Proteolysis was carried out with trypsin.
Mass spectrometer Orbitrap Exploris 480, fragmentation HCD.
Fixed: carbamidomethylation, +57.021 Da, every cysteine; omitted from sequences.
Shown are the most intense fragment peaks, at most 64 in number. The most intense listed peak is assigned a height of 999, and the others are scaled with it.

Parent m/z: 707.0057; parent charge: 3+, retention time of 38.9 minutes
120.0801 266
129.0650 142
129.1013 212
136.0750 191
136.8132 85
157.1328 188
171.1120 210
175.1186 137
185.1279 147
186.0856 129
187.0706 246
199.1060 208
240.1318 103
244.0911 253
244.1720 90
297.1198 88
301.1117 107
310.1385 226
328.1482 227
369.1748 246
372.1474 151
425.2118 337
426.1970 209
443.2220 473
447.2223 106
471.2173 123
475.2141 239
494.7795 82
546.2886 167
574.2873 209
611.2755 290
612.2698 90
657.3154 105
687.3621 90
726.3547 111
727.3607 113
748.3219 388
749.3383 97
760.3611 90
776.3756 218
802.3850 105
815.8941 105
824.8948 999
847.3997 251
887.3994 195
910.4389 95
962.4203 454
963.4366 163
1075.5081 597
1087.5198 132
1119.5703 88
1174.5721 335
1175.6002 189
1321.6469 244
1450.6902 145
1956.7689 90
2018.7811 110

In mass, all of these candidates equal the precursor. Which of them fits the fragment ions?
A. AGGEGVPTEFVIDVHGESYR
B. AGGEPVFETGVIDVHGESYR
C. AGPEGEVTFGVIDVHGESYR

AGGEGVPTEFVIDVHGESYR, labeled A. Matches (b and y ions) = 15 for A, 9 for B and 8 for C.

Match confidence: 0.99
Assigned peaks:
F immonium 120.0801
b2 129.0650
Y immonium 136.0750
internal PT-28 171.1120
y1 175.1186
b3 186.0856
internal GE 187.0706
internal PT 199.1060
internal GGE 244.0911
b4-18 297.1198
internal GGEG 301.1117
internal PTE-18 310.1385
internal PTE 328.1482
b5 372.1474
y3 425.2118
a6 443.2220
b6 471.2173
internal PTEF 475.2141
internal PTEFV 574.2873
y5 611.2755
internal PTEFVI 687.3621
y6 748.3219
y13(2+) 776.3756
y14-18(2+) 815.8941
y14(2+) 824.8948
y7 847.3997
y8 962.4203
y9 1075.5081
y10 1174.5721
y11 1321.6469
y12 1450.6902